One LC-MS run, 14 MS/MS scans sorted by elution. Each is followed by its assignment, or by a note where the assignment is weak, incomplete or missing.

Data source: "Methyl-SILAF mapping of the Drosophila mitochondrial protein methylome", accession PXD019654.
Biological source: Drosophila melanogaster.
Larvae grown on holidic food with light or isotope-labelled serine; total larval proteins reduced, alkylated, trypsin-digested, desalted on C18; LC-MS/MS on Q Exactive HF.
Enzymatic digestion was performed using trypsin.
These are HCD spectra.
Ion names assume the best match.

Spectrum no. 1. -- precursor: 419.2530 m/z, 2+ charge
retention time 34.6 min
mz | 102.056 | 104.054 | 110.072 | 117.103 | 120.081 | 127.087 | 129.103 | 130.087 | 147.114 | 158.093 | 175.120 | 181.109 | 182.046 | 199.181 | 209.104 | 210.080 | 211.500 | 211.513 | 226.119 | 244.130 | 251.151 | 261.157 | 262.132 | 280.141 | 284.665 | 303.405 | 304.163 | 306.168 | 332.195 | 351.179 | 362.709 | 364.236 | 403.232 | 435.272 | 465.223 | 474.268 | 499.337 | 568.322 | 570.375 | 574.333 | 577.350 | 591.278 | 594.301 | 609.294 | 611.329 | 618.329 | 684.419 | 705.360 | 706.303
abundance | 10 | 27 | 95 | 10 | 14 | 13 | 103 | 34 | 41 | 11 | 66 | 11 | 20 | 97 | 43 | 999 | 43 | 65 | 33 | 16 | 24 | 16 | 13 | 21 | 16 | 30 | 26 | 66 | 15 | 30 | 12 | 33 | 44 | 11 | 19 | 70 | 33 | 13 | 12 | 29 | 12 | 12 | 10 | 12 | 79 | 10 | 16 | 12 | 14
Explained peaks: 110.072 = imm H | 129.103 = y1-H2O | 130.087 = y1-NH3 | 147.114 = y1 | 199.181 = a2 | 244.130 = y2-NH3 | 261.157 = y2 | 280.141 = int. HAA | 306.168 = y6^2+ | 332.195 = y3 | 351.179 = int. HAAA | 362.709 = y7^2+ | 364.236 = b3 | 403.232 = y4 | 435.272 = b4 | 474.268 = y5 | 577.350 = b6 | 594.301 = y6-NH3 | 611.329 = y6
ID: IIHAAANK - confident, 99%

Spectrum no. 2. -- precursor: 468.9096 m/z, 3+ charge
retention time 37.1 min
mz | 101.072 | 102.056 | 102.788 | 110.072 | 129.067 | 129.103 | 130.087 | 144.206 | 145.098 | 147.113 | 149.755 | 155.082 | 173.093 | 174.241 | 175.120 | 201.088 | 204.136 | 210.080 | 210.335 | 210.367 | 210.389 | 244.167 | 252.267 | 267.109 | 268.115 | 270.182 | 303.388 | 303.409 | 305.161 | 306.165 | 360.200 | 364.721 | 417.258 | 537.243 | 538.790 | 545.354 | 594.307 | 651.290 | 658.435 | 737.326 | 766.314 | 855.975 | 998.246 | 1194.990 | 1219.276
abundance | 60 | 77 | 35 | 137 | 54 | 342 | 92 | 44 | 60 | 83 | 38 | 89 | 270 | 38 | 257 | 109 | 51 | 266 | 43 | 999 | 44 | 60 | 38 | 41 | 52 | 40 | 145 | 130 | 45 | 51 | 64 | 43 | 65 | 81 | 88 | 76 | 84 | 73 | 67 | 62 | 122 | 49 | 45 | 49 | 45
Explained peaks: 101.072 = imm Q | 102.056 = imm E | 173.093 = a2 | 175.120 = y1 | 201.088 = b2 | 417.258 = y3 | 538.790 = y9^2+ | 545.354 = y4 | 594.307 = y10-NH3^2+ | 658.435 = y5
ID: AEQSTDDLKNKR - confident, 99%

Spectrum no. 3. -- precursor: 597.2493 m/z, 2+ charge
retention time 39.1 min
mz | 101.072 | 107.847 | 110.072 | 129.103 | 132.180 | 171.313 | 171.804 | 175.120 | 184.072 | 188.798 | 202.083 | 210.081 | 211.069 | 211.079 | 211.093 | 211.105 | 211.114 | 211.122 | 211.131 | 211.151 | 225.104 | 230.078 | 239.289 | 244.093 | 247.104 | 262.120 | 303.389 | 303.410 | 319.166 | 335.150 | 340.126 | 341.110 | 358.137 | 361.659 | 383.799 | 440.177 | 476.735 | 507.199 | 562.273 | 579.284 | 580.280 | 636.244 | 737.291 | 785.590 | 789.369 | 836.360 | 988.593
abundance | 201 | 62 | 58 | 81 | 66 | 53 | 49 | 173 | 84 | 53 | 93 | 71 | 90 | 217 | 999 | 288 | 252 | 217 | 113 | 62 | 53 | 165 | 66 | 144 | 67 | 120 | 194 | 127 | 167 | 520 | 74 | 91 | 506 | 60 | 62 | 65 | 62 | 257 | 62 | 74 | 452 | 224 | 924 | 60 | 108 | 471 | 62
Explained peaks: 101.072 = imm Q | 175.120 = y1 | 202.083 = a2 | 230.078 = b2 | 244.093 = int. DQ | 335.150 = y2 | 340.126 = b3-H2O | 341.110 = b3-NH3 | 358.137 = b3 | 440.177 = b4-NH3 | 507.199 = y4 | 636.244 = y5 | 737.291 = y6 | 836.360 = y7
ID: NDQVTEGDC[Carbamidomethyl]R - confident, 99%

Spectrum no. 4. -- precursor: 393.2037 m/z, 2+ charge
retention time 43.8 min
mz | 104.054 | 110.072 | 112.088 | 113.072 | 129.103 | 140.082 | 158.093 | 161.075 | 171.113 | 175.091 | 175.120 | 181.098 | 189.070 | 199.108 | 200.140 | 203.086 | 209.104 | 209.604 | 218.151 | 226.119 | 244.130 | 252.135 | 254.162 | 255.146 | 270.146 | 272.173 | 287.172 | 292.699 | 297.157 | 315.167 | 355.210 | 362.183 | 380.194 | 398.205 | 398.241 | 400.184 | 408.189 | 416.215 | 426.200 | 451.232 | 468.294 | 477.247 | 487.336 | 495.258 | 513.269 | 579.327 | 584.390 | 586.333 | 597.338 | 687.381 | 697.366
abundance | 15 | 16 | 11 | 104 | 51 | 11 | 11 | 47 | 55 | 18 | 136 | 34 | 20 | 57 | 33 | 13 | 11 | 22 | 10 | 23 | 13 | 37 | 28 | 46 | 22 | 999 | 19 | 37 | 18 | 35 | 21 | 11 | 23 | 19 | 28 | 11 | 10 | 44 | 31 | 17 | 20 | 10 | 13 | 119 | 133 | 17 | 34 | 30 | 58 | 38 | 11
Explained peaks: 104.054 = imm M | 110.072 = imm H | 129.103 = y1-H2O | 161.075 = a2 | 189.070 = b2 | 200.140 = y2-H2O | 218.151 = y2 | 355.210 = y3 | 468.294 = y4 | 579.327 = y5-H2O | 597.338 = y5
ID: GMELHAK - probable, 90%

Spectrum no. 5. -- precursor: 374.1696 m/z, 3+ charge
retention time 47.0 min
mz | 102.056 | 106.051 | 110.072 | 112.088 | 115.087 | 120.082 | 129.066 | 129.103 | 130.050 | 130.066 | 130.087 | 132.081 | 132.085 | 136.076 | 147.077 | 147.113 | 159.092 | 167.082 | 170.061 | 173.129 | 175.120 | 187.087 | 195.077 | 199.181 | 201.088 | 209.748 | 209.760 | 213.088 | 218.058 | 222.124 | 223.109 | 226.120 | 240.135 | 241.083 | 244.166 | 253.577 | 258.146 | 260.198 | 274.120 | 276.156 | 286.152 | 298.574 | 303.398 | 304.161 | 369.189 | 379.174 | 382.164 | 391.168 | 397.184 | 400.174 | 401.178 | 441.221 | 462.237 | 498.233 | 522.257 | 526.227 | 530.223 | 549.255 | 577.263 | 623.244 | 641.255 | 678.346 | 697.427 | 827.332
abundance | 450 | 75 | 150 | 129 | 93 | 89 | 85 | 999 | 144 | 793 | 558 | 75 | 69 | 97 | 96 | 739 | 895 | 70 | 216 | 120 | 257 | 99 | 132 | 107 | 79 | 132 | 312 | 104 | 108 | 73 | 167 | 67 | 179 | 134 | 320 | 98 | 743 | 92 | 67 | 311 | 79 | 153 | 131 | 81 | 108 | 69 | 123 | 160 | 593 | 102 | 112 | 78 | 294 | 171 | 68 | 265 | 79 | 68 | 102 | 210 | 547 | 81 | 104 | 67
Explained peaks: 102.056 = a1 | 112.088 = imm R-NH3 | 129.103 = y1-H2O | 130.066 = y2-NH3^2+ | 130.087 = y1-NH3 | 147.113 = y1 | 159.092 = imm W | 223.109 = y3-NH3^2+ | 241.083 = b2-H2O | 258.146 = y2-H2O | 276.156 = y2 | 286.152 = int. ER | 397.184 = b3-H2O | 401.178 = int. RED | 462.237 = y3 | 526.227 = b4-H2O | 530.223 = int. ERED | 577.263 = y4 | 641.255 = b5-H2O | 827.332 = b6-H2O
ID: EEREDWEK - confident, 99%

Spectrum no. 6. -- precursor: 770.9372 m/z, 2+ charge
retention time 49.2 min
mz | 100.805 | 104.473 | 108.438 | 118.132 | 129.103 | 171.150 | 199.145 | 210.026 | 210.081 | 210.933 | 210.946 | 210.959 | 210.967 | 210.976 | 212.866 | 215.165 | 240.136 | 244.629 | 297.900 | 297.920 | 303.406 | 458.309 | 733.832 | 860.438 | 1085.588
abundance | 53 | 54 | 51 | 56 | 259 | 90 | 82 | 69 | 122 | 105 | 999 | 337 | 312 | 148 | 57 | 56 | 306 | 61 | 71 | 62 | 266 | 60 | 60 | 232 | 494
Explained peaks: 171.150 = a2 | 199.145 = b2 | 860.438 = y8 | 1085.588 = y10
ID: VVEKPKPGAGQQFR - possible, 60%

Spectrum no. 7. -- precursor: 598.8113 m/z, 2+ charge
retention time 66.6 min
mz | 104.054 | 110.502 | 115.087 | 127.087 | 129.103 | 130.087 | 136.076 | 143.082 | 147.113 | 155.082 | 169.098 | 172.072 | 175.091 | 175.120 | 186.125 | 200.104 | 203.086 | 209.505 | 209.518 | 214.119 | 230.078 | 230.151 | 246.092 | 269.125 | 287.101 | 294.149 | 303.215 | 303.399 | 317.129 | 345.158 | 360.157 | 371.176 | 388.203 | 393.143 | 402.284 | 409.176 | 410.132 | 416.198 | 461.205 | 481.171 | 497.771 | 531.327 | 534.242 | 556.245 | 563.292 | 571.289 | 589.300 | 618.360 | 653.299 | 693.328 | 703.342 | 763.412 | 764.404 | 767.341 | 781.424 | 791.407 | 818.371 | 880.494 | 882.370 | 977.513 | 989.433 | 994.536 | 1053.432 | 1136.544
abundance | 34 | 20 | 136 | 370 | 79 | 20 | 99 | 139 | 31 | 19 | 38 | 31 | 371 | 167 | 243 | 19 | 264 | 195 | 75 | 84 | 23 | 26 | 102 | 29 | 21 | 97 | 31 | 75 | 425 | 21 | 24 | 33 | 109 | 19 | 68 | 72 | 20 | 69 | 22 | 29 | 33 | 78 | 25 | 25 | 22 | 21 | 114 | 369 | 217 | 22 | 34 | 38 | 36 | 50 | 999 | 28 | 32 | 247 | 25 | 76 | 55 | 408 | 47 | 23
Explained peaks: 104.054 = imm M | 136.076 = imm Y | 175.091 = a2 | 175.120 = y1 | 186.125 = int. NV-CO | 203.086 = b2 | 214.119 = int. NV | 246.092 = int. MN | 303.215 = y2 | 317.129 = b3 | 345.158 = int. MNV | 388.203 = a4 | 402.284 = y3 | 416.198 = b4 | 497.771 = y8^2+ | 531.327 = y4 | 563.292 = y9^2+ | 618.360 = y5 | 763.412 = y6-H2O | 764.404 = y6-NH3 | 781.424 = y6 | 880.494 = y7 | 977.513 = y8-NH3 | 994.536 = y8
ID: AMNVYSEVKR - confident, 99%
Likely also present: AAGNDNPFDM[Oxidation]K [z=2] - 143.082 = b2 | 147.113 = y1 | 200.104 = b3 | 294.149 = y2 | 409.176 = y3 | 556.245 = y4 | 653.299 = y5 | 767.341 = y6 | 882.370 = y7 | 1053.432 = y9

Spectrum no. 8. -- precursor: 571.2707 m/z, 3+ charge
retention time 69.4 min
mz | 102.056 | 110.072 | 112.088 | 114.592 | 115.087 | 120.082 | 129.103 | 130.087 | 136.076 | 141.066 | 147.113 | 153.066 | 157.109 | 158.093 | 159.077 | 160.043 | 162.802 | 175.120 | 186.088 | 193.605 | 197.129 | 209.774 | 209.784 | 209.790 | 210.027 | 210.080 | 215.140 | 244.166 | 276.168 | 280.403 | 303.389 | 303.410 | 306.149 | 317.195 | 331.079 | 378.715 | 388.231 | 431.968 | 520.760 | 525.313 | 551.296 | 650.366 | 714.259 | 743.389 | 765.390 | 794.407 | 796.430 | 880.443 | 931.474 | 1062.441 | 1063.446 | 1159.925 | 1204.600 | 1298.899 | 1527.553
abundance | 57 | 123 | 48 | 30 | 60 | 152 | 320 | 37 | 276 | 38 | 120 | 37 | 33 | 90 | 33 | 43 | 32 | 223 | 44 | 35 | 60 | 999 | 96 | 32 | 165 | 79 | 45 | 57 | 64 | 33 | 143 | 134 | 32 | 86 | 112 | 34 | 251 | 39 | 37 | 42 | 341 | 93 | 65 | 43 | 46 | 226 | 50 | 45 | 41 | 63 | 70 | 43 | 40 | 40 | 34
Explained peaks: 102.056 = imm E | 112.088 = imm R-NH3 | 136.076 = imm Y | 157.109 = y1-H2O | 158.093 = y1-NH3 | 175.120 = y1 | 306.149 = int. YAA | 317.195 = y3 | 388.231 = y4 | 551.296 = y5 | 650.366 = y6 | 765.390 = y7 | 1062.441 = b10 | 1063.446 = b10 isotope
ID: YGKPDAGEEDVYAAAR - probable, 90%

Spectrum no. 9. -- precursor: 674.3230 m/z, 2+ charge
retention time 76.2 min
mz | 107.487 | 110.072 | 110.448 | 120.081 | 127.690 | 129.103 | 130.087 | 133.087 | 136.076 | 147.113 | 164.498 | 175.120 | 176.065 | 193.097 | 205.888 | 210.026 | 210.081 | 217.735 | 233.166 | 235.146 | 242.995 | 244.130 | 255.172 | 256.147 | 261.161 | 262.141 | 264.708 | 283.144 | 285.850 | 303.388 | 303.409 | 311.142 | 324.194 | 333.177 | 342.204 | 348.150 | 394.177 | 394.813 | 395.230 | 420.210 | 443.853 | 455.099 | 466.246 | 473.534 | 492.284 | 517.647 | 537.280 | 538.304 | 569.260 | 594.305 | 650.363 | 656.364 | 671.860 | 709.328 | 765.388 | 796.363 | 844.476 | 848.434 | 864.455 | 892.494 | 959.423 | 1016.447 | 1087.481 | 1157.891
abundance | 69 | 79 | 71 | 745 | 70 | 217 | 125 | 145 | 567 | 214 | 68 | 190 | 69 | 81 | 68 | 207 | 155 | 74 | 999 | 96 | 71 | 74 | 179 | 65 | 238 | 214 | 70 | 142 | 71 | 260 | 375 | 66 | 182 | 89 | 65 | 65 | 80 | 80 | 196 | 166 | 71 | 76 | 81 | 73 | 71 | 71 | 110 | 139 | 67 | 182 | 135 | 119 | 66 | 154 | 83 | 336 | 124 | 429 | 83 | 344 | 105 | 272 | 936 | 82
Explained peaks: 120.081 = imm F | 136.076 = imm Y | 175.120 = y1 | 233.166 = a2 | 261.161 = b2 | 466.246 = y3 | 594.305 = y4 | 709.328 = y5 | 796.363 = y6 | 959.423 = y7 | 1016.447 = y8 | 1087.481 = y9
ID: FIAGYSDQYQR - confident, 99%

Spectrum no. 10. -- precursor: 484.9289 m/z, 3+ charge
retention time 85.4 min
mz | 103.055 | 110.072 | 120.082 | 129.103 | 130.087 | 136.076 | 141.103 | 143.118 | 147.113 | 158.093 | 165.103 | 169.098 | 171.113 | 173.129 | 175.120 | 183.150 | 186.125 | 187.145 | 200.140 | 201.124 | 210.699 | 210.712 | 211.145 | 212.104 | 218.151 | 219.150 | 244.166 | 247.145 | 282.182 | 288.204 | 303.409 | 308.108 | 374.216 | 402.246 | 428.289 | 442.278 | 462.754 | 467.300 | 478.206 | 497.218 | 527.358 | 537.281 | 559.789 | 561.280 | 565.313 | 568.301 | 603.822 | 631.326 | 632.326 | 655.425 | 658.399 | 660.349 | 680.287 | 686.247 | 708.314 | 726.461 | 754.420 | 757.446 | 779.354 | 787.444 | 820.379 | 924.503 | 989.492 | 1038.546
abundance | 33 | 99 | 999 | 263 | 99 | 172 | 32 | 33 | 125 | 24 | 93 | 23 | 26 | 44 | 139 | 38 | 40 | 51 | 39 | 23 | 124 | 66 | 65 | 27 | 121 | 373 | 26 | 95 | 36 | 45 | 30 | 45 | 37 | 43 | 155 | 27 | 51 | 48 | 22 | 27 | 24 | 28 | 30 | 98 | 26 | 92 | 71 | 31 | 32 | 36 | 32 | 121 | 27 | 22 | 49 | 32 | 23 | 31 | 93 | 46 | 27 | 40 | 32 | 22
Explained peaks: 110.072 = imm H | 120.082 = imm F | 129.103 = y1-H2O | 130.087 = y1-NH3 | 141.103 = int. AP-CO | 143.118 = int. VA-CO | 147.113 = y1 | 169.098 = int. AP | 171.113 = int. VA | 183.150 = int. PL-CO | 200.140 = y2-H2O | 201.124 = y2-NH3 | 211.145 = int. PL | 212.104 = int. PN | 218.151 = y2 | 219.150 = a2 | 247.145 = b2 | 282.182 = int. PLA | 428.289 = y4 | 462.754 = y8^2+ | 478.206 = int. PNHE | 497.218 = int. HEMV | 527.358 = y5 | 559.789 = y10-NH3^2+ | 568.301 = y10^2+ | 603.822 = y11^2+ | 658.399 = y6 | 708.314 = int. PNHEMV | 787.444 = y7 | 924.503 = y8 | 1038.546 = y9
ID: FVAPNHEMVPLAK - confident, 99%

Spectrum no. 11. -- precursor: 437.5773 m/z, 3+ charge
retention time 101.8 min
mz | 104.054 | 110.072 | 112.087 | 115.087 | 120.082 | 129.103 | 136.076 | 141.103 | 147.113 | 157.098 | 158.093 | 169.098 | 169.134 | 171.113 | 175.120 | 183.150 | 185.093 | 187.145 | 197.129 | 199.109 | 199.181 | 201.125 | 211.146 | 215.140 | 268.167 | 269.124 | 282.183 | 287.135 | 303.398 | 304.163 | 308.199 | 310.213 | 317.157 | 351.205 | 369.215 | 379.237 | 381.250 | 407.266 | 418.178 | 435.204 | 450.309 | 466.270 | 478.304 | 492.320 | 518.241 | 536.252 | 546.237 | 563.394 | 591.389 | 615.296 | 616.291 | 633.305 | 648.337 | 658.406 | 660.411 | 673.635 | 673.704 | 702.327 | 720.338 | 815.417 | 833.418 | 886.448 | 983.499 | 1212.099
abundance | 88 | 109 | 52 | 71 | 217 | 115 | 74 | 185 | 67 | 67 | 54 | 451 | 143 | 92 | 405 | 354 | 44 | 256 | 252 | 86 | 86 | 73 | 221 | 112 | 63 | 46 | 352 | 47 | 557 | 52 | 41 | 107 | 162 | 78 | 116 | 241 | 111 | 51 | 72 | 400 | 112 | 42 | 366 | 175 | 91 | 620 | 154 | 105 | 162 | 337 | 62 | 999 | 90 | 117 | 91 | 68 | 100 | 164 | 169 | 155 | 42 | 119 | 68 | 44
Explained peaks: 104.054 = imm M | 112.087 = imm R-NH3 | 141.103 = int. PA-CO | 157.098 = int. SP-CO | 158.093 = y1-NH3 | 169.098 = int. PA | 169.134 = a2 | 171.113 = int. PT-CO | 175.120 = y1 | 183.150 = int. PL-CO | 185.093 = int. SP | 197.129 = b2 | 199.109 = int. PT | 201.125 = int. LS | 211.146 = int. PL | 282.183 = int. LPA | 287.135 = y2-NH3 | 304.163 = y2 | 308.199 = int. PLP | 310.213 = b3 | 317.157 = y5^2+ | 369.215 = int. PALS | 379.237 = int. PLPA | 407.266 = b4 | 418.178 = y3-NH3 | 435.204 = y3 | 450.309 = a5 | 466.270 = int. PALSP | 478.304 = b5 | 492.320 = int. PLPAL | 518.241 = y4-H2O | 536.252 = y4 | 563.394 = a6 | 591.389 = b6 | 615.296 = y5-H2O | 633.305 = y5 | 660.411 = b7-H2O | 702.327 = y6-H2O | 720.338 = y6 | 815.417 = y7-H2O | 833.418 = y7 | 886.448 = y8-H2O | 983.499 = y9-H2O
ID: VPLPALSPTMER - confident, 99%

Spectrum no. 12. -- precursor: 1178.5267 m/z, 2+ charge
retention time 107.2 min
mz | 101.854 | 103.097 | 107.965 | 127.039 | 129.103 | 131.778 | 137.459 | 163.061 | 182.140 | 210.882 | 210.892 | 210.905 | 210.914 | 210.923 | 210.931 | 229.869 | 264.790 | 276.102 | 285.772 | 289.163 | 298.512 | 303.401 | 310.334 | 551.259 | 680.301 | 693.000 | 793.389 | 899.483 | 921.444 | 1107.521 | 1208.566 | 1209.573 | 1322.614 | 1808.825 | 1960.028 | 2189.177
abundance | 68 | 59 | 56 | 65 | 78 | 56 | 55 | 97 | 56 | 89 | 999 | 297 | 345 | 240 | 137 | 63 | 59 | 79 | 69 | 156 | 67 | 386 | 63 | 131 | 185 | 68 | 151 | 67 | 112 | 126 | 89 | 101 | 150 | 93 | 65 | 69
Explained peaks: 289.163 = y2 | 551.259 = y4 | 680.301 = y5 | 793.389 = y6 | 921.444 = y7 | 1107.521 = y8 | 1208.566 = y9 | 1209.573 = y9 isotope | 1322.614 = y10 | 1808.825 = y15
ID: NAM[Oxidation]QSGTDNVNTWQIEFDNR - probable, 90%

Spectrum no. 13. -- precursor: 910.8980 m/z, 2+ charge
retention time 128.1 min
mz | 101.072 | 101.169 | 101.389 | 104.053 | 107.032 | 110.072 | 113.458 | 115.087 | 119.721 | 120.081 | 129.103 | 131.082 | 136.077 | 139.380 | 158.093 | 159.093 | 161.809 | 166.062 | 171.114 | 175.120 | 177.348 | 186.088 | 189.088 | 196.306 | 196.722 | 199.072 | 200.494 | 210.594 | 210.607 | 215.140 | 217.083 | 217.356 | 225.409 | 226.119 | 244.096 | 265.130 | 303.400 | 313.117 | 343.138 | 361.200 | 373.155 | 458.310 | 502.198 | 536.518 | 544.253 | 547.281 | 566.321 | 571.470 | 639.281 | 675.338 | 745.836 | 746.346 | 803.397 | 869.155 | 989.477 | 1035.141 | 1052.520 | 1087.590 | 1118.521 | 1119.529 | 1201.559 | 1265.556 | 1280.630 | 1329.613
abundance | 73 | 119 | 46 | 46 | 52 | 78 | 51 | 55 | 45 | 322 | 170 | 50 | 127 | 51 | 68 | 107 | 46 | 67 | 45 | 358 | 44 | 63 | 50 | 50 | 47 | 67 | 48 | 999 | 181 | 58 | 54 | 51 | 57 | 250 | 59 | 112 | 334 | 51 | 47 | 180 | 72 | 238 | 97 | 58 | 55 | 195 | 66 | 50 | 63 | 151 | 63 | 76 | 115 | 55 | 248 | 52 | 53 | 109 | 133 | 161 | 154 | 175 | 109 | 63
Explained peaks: 101.072 = imm Q | 104.053 = imm M | 158.093 = y1-NH3 | 159.093 = imm W | 175.120 = y1 | 189.088 = a2 | 199.072 = b2-H2O | 217.083 = b2 | 313.117 = b3-H2O | 361.200 = y2 | 373.155 = int. PQM[Oxidation] | 502.198 = int. PQM[Oxidation]E | 547.281 = y3 | 675.338 = y4 | 745.836 = y10^2+ | 803.397 = y5 | 989.477 = y6 | 1118.521 = y7 | 1119.529 = y7 isotope | 1201.559 = y8-CH4SO | 1265.556 = y8 | 1329.613 = y9-CH4SO
ID: DTNPQM[Oxidation]EWQQWWR - confident, 99%

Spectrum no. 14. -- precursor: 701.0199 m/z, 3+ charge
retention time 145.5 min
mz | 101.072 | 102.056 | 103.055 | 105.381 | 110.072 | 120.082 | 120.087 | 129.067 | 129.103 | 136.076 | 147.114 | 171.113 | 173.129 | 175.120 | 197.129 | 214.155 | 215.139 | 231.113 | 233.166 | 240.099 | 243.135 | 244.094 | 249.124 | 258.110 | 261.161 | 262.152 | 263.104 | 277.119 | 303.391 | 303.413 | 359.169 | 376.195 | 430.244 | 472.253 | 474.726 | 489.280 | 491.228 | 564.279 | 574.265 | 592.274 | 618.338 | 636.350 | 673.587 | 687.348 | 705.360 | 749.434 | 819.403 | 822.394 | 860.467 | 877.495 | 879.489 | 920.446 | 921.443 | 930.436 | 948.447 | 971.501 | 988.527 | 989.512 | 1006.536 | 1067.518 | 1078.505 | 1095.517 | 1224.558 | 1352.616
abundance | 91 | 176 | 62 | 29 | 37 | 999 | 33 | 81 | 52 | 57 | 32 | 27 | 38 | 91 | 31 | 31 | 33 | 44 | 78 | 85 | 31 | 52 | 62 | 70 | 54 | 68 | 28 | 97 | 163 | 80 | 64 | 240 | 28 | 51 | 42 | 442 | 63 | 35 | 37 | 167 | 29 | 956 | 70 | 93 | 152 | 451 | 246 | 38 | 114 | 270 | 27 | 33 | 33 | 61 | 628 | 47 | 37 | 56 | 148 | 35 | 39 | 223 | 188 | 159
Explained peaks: 101.072 = imm Q | 102.056 = imm E | 110.072 = imm H | 120.082 = imm F | 175.120 = y1 | 197.129 = a2 | 215.139 = int. TL | 233.166 = int. LF-CO | 240.099 = int. EQ-H2O | 243.135 = int. LE | 244.094 = int. NE | 249.124 = int. EF-CO | 258.110 = int. EQ | 261.161 = int. LF | 262.152 = y2 | 277.119 = int. EF | 359.169 = y3-NH3 | 376.195 = y3 | 430.244 = y7-H2O^2+ | 472.253 = y4-NH3 | 474.726 = b8^2+ | 489.280 = y4 | 491.228 = b4 | 564.279 = a5 | 574.265 = b5-H2O | 592.274 = b5 | 618.338 = y5-H2O | 636.350 = y5 | 687.348 = b6-H2O | 705.360 = b6 | 749.434 = y6 | 819.403 = b7 | 860.467 = y7-NH3 | 877.495 = y7 | 920.446 = b15^2+ | 930.436 = b8-H2O | 948.447 = b8 | 988.527 = y8-H2O | 989.512 = y8-NH3 | 1006.536 = y8 | 1067.518 = a9 | 1095.517 = b9 | 1224.558 = b10 | 1352.616 = b11
ID: [Gln->pyro-Glu]-QLEHTLNEFEQLFLNSR - confident, 99%